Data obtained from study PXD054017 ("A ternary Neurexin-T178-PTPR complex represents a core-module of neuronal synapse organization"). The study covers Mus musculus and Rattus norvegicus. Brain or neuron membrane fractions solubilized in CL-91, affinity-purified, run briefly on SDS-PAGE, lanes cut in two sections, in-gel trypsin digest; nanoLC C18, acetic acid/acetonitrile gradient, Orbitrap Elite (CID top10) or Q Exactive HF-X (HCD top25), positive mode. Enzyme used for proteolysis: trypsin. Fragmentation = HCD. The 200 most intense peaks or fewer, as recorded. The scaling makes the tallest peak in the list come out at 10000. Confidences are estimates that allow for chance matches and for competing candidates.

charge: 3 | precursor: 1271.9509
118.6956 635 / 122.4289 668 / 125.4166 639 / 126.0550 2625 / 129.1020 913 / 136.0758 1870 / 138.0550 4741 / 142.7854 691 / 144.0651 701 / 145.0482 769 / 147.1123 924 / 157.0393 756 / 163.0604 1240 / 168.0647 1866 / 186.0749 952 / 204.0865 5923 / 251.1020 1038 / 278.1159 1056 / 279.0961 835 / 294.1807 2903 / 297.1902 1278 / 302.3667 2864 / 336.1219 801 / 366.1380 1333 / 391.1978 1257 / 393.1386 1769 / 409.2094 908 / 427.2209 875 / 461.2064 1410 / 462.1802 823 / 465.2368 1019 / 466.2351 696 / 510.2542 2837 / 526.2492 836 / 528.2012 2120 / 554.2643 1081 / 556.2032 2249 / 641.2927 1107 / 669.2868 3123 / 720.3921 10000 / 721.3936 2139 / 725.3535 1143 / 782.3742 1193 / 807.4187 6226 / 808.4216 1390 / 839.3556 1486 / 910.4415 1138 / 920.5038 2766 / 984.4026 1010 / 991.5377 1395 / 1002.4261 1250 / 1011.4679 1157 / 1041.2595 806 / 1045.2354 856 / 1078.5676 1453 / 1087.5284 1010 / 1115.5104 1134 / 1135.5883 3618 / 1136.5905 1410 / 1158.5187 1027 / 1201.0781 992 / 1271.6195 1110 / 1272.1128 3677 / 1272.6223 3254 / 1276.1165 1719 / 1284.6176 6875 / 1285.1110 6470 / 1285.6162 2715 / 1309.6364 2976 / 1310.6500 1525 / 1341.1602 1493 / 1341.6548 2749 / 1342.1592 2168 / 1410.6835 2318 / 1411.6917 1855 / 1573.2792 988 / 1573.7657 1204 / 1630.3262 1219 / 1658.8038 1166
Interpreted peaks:
mz,ion
147.11,y1
294.18,y2
409.21,y3
510.25,y4
720.39,y6
807.42,y7
920.50,y8
991.54,y9
1078.57,y10
1135.59,y11
1309.64,y12
1410.68,y13
1658.80,y15
1284.62,y24^2+
1341.16,y25^2+
1573.28,y29^2+
279.10,b2
336.12,b3
393.14,b4
556.20,b5
669.29,b6
129.10,y1-H2O
391.20,y3-H2O
1276.12,y24-NH3^2+
839.36,b8-H2O
1002.43,b9-H2O
1115.51,b10-H2O
251.10,a2
528.20,a5
641.29,a6
278.12,internal YGG
297.19,internal PAK
427.22,internal PITD
465.24,internal YLST
136.08,Imm-Y
721.39,y6 iso1
808.42,y7 iso1
1136.59,y11 iso1
1285.11,y24^2+ iso1
1285.62,y24^2+ iso2
1310.65,y12 iso1
1341.65,y25^2+ iso1
1342.16,y25^2+ iso2
1411.69,y13 iso1
1573.77,y29^2+ iso1
Proposed peptides:
1. DYGGYLSTYILPAKGENQGQTFTC[Propionamide]GSALSPITDFK [0.90]
Modified residues: propionamide on C24
Formula: C171H257N41O56S
Calculated monoisotopic mass: 3812.8244 Da
Error: +1.7 ppm
Matched intensity: 66%
Bonds covered: 20 of 34
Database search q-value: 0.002
Observed mass: 3812.831 Da
Order not shown by the fragments: D1-Y2, S7-I10, P12-Q20, T21-F22, P30-I31